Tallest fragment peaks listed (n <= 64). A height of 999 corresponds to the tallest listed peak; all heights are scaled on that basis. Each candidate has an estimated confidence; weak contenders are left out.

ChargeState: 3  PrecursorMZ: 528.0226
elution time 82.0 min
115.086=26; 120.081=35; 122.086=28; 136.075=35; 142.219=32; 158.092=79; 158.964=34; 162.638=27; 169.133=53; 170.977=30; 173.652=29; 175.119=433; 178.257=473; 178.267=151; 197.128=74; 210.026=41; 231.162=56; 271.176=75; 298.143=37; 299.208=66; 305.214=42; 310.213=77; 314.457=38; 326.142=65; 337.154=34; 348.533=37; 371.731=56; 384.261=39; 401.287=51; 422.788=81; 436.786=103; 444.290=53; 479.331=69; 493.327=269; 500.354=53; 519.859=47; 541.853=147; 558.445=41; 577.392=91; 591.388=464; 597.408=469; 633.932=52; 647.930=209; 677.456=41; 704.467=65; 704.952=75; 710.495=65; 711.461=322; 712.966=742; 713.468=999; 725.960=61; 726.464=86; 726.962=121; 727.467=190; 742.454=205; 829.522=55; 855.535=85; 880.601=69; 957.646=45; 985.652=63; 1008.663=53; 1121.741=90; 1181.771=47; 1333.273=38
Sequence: [+304.2071]-RIQGLIPVLLR 99%
PTMs: a TMTpro tag on the N-terminus
Elemental formula: C67[13C]7H133N19[15N]2O16
Monoisotopic mass: 1581.0415 Da
Intensity explained: 45%
Protein match: Atypical kinase COQ8B, mitochondrial (Coq8b, Q566J8)
Residues: 466-476
Taxon: Mus musculus
Ion assignments:
115.086=26 [?]; 120.081=35 [?]; 122.086=28 [?]; 136.075=35 [?]; 142.219=32 [?]; 158.092=79 [y1-NH3]; 158.964=34 [?]; 162.638=27 [?]; 169.133=53 [int(PV-CO)]; 170.977=30 [?]; 173.652=29 [?]; 175.119=433 [y1]; 178.257=473 [?]; 178.267=151 [?]; 197.128=74 [int(PV)]; 210.026=41 [?]; 231.162=56 [b1 2+]; 271.176=75 [y2-NH3]; 298.143=37 [?]; 299.208=66 [y5 2+]; 305.214=42 [cleaved tag]; 310.213=77 [int(IPV)]; 314.457=38 [?]; 326.142=65 [?]; 337.154=34 [?]; 348.533=37 [?]; 371.731=56 [b4-NH3 2+]; 384.261=39 [y3-NH3]; 401.287=51 [y3]; 422.788=81 [?]; 436.786=103 [b5 2+]; 444.290=53 [?]; 479.331=69 [?]; 493.327=269 [b6 2+]; 500.354=53 [y4]; 519.859=47 [?]; 541.853=147 [b7 2+]; 558.445=41 [?]; 577.392=91 [?]; 591.388=464 [b8 2+]; 597.408=469 [y5]; 633.932=52 [?]; 647.930=209 [b9 2+]; 677.456=41 [?]; 704.467=65 [b10 2+]; 704.952=75 [?]; 710.495=65 [y6]; 711.461=322 [?]; 712.966=742 [?]; 713.468=999 [?]; 725.960=61 [?]; 726.464=86 [?]; 726.962=121 [?]; 727.467=190 [?]; 742.454=205 [b4-NH3]; 829.522=55 [?]; 855.535=85 [b5-NH3]; 880.601=69 [y8]; 957.646=45 [?]; 985.652=63 [b6]; 1008.663=53 [y9]; 1121.741=90 [y10]; 1181.771=47 [b8]; 1333.273=38 [?]

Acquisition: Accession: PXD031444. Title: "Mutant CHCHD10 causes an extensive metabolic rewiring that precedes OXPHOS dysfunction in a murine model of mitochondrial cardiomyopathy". Species: Mus musculus. The proteins underwent trypsin digestion. Tandem mass spectra were obtained on Orbitrap Fusion Lumos by means of HCD fragmentation.